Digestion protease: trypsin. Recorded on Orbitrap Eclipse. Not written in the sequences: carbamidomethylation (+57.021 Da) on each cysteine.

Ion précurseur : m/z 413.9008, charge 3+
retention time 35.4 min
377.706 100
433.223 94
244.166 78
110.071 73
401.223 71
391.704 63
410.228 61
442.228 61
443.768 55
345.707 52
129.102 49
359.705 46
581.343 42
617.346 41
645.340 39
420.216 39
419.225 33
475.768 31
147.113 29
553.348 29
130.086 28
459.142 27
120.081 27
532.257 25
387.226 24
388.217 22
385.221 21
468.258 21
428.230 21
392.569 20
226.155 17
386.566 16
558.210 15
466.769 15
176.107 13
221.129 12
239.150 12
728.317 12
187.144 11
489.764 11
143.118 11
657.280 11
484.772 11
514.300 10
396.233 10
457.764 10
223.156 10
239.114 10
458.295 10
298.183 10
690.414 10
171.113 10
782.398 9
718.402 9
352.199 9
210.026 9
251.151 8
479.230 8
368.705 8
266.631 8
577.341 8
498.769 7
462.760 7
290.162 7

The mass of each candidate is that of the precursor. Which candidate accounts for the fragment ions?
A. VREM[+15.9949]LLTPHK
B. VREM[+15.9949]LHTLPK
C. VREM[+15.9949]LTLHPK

VREM[+15.9949]LHTLPK (B). A count of matched b and y ions gives 6 for A, 12 for B and 8 for C.

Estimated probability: 0.99
Annotation: b7-H2O^2+ 433.223, y2 244.166, immonium H 110.071, b6^2+ 391.704, b7^2+ 442.228, y1-H2O 129.102, b5-CH4SO 581.343, a5 617.346, b5 645.340, y1 147.113, y1-NH3 130.086, b2-NH3^2+ 120.081, b4 532.257, b3 385.221, b4-CH4SO 468.258, precursor-CH4SO^3+ 392.569, y2-H2O 226.155, b2-NH3 239.150, b8-H2O^2+ 489.764, y4 458.295, y5^2+ 298.183, b6 782.398, b6-CH4SO 718.402, int LHT 352.199, b4^2+ 266.631, y5-H2O 577.341, b8^2+ 498.769